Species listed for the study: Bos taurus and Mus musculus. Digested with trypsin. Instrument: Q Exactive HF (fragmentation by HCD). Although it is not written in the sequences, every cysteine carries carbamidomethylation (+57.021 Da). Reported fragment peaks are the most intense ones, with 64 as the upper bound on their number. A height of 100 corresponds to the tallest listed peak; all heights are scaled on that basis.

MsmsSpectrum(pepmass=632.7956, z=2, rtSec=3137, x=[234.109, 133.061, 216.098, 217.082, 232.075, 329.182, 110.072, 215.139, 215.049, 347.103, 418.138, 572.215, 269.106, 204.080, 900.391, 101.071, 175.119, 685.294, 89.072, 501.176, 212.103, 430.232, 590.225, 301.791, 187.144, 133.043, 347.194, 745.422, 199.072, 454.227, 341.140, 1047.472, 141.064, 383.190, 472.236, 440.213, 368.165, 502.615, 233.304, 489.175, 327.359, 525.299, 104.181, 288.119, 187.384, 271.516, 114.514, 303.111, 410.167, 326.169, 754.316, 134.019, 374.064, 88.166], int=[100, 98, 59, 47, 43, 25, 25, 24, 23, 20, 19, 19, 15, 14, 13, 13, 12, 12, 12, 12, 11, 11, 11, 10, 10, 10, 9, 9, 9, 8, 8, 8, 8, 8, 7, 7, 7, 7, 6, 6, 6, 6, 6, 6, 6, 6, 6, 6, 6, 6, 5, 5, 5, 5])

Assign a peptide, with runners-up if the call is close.
  ACADATLSQITN | secure, 99%

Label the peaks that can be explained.
- 101.071: immonium Q
- 133.043: immonium C(cam)
- 133.061: y1
- 187.144: internal-TL-CO
- 204.080: a2
- 215.139: internal-TL
- 216.098: y2-H2O
- 217.082: y2-NH3
- 232.075: b2
- 234.109: y2
- 288.119: internal-DAT
- 303.111: b3
- 329.182: y3-H2O
- 347.103: internal-CAD
- 347.194: y3
- 418.138: b4
- 430.232: internal-TLSQ
- 489.175: b5
- 572.215: b6-H2O
- 590.225: b6
- 685.294: b7-H2O
- 900.391: b9-H2O